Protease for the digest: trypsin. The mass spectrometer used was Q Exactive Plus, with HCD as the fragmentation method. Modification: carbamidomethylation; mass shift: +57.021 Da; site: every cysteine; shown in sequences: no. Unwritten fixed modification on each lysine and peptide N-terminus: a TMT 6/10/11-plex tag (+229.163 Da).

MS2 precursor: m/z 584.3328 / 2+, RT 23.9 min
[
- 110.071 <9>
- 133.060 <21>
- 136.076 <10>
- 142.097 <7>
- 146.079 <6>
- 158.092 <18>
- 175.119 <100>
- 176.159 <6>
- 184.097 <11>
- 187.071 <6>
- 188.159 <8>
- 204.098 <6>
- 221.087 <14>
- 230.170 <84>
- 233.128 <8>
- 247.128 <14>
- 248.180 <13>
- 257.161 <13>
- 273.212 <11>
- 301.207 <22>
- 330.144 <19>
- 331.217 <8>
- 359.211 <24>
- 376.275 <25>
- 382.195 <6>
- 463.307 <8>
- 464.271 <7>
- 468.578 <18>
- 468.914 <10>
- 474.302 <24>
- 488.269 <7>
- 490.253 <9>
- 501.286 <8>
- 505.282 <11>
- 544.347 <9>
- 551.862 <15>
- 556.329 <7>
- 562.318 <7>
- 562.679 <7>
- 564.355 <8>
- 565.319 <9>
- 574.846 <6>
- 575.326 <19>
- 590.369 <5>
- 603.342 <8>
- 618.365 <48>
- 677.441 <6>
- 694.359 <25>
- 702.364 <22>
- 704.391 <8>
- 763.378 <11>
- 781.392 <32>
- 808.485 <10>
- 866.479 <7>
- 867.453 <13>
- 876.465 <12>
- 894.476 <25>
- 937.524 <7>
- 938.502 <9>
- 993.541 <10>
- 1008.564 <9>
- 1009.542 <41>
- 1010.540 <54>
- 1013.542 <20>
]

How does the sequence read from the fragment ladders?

Neutral mass 1166.651 Da (precursor m/z 584.3328, 2+).

The y ions, taken from the C-terminus, build up from water plus a proton (19.018):
y1 175.119: +156.101 = R
y? 474.302: +299.183 = tentatively L/I + W, order unknown
y? 603.342: +129.040 = E
y? 704.391: +101.049 = T
y? 867.453: +163.062 = Y
From the last y ion up to MH+: 300.21 = A with the terminal +229.16

b series read N-terminus first; origin at a proton (1.007):
b1 301.207: +300.200 = A with the terminal +229.16
b2 464.271: +163.064 = Y
b3 565.319: +101.048 = T
b4 694.359: +129.040 = E
b5 781.392: +87.033 = S
b6 894.476: +113.084 = L/I
b7 993.541: +99.065 = V
Beyond the last b ion, up to the whole peptide (MH+, less water): 156.11 = R

Record: peptide AYTESLVR, matched; mass 1166.650 Da, calculated. The mass differences alone cannot distinguish L from I.

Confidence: 99%
Annotation:
| m/z | ion |
|---|---|
| 136.076 | immonium Y |
| 158.092 | y1-NH3 |
| 175.119 | y1 |
| 230.170 | intact tag |
| 257.161 | y2-NH3 |
| 273.212 | a1 |
| 301.207 | b1 |
| 464.271 | b2 |
| 474.302 | y4 |
| 565.319 | b3 |
| 575.326 | p-H2O++ |
| 603.342 | y5 |
| 694.359 | b4 |
| 704.391 | y6 |
| 763.378 | b5-H2O |
| 781.392 | b5 |
| 866.479 | a6 |
| 867.453 | y7 |
| 876.465 | b6-H2O |
| 894.476 | b6 |
| 993.541 | b7 |